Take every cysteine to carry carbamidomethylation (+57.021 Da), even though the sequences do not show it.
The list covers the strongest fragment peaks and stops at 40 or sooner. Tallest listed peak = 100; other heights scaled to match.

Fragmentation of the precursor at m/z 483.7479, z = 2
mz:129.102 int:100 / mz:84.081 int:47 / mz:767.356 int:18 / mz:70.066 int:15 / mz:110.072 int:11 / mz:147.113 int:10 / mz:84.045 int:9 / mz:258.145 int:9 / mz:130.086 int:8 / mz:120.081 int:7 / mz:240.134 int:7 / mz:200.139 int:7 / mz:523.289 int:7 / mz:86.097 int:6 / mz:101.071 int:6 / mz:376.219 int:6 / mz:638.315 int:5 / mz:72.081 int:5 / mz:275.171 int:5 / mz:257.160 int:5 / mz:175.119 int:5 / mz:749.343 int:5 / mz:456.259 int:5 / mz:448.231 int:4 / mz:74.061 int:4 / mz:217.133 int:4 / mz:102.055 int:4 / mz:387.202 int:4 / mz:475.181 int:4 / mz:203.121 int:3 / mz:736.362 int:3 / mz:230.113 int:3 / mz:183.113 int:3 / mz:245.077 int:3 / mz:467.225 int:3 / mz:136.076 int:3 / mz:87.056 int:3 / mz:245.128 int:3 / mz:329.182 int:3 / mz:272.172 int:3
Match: AKEDFTQK - 0.99
Modifications: none | Monoisotopic mass: 965.4818 Da | Precursor mass error: -0.6 ppm | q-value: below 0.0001 | Observed mass: 965.481 Da
Peaks accounted for: imm(T) (74.06) | imm(E-18) (84.05) | imm(K-17) (84.08) | imm(Q) (101.07) | imm(E) (102.06) | imm(F) (120.08) | y1-18 (129.10) | y1-17 (130.09) | y1 (147.11) | b2-17 (183.11) | b2 (200.14) | y2-18 (257.16) | y2-17 (258.15) | y2 (275.17) | b3 (329.18) | y3 (376.22) | y7^2 (448.23) | y4 (523.29) | y5 (638.32) | y6-18 (749.34) | y6 (767.36)

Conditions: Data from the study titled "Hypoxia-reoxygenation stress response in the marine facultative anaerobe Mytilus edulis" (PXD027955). The sample was obtained from Mytilus edulis. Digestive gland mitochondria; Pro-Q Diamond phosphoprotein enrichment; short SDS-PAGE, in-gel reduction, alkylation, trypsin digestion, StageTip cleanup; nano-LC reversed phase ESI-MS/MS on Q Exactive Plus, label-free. Peptides were produced with trypsin as the protease.